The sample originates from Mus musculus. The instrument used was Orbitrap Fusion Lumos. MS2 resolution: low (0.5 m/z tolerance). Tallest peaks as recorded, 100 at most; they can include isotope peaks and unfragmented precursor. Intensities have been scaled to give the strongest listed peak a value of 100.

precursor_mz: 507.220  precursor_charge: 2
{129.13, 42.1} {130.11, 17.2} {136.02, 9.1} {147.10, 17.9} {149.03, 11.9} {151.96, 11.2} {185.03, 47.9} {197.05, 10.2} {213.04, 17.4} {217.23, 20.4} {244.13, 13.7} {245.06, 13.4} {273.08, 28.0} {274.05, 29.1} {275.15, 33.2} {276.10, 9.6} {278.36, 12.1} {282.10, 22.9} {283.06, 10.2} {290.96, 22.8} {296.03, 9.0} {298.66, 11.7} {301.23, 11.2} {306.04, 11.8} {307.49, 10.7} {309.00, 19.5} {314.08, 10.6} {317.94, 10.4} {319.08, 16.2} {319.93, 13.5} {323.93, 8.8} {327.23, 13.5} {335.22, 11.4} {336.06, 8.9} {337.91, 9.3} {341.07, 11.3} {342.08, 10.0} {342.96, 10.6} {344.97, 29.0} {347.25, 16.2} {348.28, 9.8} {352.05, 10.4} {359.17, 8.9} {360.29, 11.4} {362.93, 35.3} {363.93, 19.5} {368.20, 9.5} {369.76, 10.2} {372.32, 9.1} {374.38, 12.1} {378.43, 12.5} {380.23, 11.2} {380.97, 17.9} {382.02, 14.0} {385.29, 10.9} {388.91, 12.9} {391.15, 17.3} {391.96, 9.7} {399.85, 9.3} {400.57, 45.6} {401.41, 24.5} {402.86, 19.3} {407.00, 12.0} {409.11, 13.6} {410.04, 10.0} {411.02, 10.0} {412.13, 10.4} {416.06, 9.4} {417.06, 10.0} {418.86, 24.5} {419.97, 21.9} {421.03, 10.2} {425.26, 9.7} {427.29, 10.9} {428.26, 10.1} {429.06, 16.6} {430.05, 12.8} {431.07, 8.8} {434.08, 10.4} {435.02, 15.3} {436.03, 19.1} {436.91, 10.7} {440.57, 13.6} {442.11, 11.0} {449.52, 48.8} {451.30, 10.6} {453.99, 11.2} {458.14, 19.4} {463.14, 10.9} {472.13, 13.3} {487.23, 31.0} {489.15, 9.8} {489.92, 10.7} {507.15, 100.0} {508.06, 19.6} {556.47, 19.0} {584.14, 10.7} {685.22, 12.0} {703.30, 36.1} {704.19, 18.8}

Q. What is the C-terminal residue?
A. Lysine, i.e. K.

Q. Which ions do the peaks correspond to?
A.
m/z 129.13: y1-H2O
m/z 147.10: y1
m/z 185.03: a2
m/z 213.04: b2
m/z 275.15: y2
m/z 360.29: b3
m/z 458.14: precursor-H3PO4++
m/z 487.23: y4
m/z 703.30: y6-H3PO4
m/z 704.19: y6-H3PO4 isotope

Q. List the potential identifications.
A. DPFS[Phospho]PDKK (confidence 99%)

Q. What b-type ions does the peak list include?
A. b2 and b3.